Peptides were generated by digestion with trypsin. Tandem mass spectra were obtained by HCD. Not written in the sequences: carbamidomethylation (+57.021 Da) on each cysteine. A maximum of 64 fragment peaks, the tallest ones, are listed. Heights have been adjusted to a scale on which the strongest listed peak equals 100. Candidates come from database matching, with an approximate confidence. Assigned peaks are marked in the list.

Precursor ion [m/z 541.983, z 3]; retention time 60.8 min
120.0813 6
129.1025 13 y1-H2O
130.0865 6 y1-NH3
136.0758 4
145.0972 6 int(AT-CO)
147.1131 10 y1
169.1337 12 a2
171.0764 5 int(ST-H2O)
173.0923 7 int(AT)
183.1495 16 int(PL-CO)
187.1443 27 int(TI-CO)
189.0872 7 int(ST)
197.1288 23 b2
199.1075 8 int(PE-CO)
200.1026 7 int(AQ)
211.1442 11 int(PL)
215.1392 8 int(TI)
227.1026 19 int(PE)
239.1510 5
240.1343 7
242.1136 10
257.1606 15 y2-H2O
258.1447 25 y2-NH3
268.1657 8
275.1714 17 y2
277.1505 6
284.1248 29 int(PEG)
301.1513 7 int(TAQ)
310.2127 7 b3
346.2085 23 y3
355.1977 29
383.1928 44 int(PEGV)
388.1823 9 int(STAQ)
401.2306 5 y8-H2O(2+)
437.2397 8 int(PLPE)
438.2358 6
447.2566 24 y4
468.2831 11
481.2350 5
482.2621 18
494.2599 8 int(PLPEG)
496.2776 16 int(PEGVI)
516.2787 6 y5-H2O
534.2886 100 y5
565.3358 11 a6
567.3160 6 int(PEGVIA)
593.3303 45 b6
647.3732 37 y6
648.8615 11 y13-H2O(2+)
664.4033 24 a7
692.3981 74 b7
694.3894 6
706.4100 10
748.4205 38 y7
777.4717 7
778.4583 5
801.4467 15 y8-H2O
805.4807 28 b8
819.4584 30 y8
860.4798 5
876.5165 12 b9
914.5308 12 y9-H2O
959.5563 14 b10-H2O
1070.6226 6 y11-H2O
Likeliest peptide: VPLPEGVIATISTAQK
Probability: 0.99
Modified residues: none
Backbone bonds with an ion: 12 of 15
Measured neutral mass: 1622.927 Da